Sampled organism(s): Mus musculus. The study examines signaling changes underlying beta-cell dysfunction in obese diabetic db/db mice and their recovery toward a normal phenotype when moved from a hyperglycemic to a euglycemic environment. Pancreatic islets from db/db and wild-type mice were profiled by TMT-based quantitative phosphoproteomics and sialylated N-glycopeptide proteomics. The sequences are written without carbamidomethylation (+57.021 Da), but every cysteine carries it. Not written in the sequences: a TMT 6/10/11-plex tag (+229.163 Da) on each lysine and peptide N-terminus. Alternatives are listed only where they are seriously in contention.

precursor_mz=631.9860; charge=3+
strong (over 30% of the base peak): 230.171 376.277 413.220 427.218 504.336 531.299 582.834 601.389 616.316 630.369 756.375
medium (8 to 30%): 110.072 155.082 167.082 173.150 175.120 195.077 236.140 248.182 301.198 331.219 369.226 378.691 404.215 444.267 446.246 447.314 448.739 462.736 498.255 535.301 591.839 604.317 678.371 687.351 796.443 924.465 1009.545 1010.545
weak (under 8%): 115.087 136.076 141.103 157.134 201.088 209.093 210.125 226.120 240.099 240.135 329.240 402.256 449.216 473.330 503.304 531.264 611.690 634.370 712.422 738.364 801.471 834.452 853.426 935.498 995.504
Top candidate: VN[+0.9840]GDAS[+79.9663]PAAAEPGAK
Conf.: secure, 99%
Chemical formula: C72[13C]8H131N18[15N]2O30P
Precursor mass error: +4.0 ppm
Share of listed intensity explained: 40%
Cleavages seen: 9 of 14
Species: Mus musculus
Observed mass: 1892.936 Da
Peak assignments: 376.28 is y1, 447.31 is y2, 504.34 is y3, 601.39 is y4, 301.20 is y4²⁺, 801.47 is y6, 329.24 is b1, 444.27 is b2, 616.32 is b4, 687.35 is b5, 712.42 is y5-H2O, 756.38 is b6-H3PO4, 853.43 is b7-H3PO4, 924.47 is b8-H3PO4, 995.50 is b9-H3PO4, 226.12 is int PGA, 240.14 is int PAA, 230.17 is cleaved tag